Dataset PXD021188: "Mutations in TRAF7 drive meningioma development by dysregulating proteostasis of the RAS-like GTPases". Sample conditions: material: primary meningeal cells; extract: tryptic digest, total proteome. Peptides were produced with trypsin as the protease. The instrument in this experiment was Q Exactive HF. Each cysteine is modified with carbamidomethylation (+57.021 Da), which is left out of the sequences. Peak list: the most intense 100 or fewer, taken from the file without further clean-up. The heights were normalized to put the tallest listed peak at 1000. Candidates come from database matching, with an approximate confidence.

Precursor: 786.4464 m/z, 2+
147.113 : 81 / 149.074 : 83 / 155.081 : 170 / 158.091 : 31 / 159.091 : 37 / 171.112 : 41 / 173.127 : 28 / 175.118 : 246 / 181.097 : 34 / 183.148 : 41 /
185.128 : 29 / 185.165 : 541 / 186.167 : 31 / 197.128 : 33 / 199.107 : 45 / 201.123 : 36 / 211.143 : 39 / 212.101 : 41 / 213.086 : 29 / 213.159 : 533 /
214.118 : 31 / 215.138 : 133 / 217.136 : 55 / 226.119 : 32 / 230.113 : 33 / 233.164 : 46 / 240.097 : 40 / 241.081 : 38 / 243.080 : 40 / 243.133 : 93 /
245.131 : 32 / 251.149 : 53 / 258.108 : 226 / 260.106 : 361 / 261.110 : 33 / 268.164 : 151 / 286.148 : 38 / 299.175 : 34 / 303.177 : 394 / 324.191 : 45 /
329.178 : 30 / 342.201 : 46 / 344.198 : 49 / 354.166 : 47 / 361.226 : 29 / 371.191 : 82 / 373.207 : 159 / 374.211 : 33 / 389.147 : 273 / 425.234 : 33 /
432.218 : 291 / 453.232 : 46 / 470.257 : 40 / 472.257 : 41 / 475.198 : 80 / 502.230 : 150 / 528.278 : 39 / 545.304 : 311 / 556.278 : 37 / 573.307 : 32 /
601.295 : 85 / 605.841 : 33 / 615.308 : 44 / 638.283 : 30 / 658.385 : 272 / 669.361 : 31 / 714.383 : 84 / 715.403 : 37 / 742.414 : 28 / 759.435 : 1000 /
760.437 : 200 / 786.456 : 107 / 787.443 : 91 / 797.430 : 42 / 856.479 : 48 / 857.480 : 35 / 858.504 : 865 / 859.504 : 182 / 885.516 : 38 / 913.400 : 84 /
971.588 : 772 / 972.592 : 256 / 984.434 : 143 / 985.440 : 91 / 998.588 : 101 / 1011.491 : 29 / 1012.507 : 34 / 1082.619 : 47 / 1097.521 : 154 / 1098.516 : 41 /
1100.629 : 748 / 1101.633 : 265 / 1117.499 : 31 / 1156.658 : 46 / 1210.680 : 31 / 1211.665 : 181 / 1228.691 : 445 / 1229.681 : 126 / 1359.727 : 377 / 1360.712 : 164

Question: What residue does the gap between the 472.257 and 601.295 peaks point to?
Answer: Taking the difference yields 129.038, in agreement with glutamate (E), residue mass 129.043.

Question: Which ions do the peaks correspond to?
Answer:
158.091: y1-17
173.127: int(VT-28)
175.118: y1
185.165: a2
186.167: a2 isotope
197.128: int(TL-18)
201.123: int(VT)
213.159: b2
215.138: int(TL)
217.136: int(LM-28)
230.113: int(QE-28)
240.097: int(QE-18)
243.133: int(EL)
245.131: int(LM)
258.108: int(QE)
260.106: int(MQ)
261.110: int(MQ) isotope
286.148: y2-17
303.177: y2
324.191: int(ELV-18)
342.201: int(ELV)
344.198: b3
371.191: int(QEL)
389.147: int(MQE)
432.218: y3
470.257: int(QELV)
472.257: b4
502.230: int(LMQE)
528.278: y4-17
545.304: y4
573.307: a5
601.295: b5
605.841: y10-18^2+
658.385: y5
714.383: b6
742.414: y6-17
759.435: y6
760.437: y6 isotope
858.504: y7
859.504: y7 isotope
971.588: y8
972.592: y8 isotope
1082.619: y9-18
1100.629: y9
1101.633: y9 isotope
1210.680: y10-18
1211.665: y10-17
1228.691: y10
1359.727: y11

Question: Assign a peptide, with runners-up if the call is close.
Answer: VLMQELVTLIEQR (confidence 0.99)

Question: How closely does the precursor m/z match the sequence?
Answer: Computed m/z 786.4449, giving +1.9 ppm error.